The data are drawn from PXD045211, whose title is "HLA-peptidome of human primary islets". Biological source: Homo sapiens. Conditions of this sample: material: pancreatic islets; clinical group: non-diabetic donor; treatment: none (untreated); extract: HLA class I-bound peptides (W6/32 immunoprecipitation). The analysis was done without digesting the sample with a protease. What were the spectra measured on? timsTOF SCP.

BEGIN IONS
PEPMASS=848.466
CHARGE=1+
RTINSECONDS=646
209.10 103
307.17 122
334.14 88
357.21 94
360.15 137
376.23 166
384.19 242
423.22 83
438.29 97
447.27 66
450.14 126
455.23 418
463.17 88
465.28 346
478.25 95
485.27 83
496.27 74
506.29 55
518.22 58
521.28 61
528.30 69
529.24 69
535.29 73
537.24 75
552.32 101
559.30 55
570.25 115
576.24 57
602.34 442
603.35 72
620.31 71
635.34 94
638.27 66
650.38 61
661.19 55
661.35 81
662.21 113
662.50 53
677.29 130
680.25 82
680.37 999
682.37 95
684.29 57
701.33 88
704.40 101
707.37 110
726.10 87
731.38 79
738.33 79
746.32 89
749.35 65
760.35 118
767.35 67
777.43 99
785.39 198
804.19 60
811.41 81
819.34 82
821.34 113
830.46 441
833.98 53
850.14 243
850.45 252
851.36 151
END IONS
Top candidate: APPKAHEV
Confidence: near certain, 99%
Monoisotopic mass: 847.4552 Da
Share of listed intensity explained: 40%
Backbone bonds with an ion: 6 of 7
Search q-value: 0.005
Matched peaks: [(376.23, "b4-H2O"), (384.19, "y3"), (447.27, "b5-H2O"), (455.23, "y4"), (465.28, "b5"), (602.34, "b6"), (603.35, "b6 iso1"), (680.37, "y6"), (731.38, "b7"), (777.43, "y7"), (830.46, "p-H2O")]